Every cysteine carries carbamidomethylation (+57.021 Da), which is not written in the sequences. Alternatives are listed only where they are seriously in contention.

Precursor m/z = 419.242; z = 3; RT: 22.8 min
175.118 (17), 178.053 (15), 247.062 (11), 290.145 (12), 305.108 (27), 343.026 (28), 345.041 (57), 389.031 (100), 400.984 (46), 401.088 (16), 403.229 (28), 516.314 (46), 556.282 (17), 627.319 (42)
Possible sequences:
1. NGRIDAILIDR (almost certain, 99%)
PTMs: none | Formula: C53H94N18O17 | Cleavages seen: 6 of 10 | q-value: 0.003 | Precursor neutral mass: 1254.704 Da | Residues whose order the peaks leave open: N1-D5
Peak annotations: [(175.118, "y1"), (290.145, "y2"), (403.229, "y3"), (516.314, "y4"), (556.282, "b5"), (627.319, "b6")]

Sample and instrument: Sample details: material: biological traces on historical clothing; extract: SDS-PAGE single band, trypsin digest. Proteolysis was carried out with trypsin. Spectra from Orbitrap Astral.